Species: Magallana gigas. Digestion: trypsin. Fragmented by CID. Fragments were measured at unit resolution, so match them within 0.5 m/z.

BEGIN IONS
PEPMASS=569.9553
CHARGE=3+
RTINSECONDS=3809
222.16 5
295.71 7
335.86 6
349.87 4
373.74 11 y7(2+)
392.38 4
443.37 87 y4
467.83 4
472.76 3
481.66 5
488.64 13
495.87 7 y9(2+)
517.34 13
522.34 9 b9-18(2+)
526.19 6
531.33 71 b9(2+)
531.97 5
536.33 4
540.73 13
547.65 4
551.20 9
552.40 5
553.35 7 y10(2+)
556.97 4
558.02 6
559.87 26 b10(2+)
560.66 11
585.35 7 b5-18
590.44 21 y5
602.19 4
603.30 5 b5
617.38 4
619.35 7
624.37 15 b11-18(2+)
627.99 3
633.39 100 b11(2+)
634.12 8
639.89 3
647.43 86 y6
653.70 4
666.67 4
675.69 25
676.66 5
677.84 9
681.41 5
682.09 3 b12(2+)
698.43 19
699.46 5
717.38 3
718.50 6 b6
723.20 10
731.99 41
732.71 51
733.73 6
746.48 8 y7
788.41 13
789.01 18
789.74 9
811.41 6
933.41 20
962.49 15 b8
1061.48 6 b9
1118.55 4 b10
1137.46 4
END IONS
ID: KEPTFDPFVGFPNGR, 99%
Modifications: none
Theoretical neutral mass: 1706.8417 Da
Mass error: +1.4 ppm
Intensity explained: 54%
Backbone bonds with an ion: 7 of 14
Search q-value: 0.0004
Protein's organism: Magallana gigas
Measured neutral mass: 1706.844 Da
Order taken from the database: K1-F5, P7-F8, N13-R15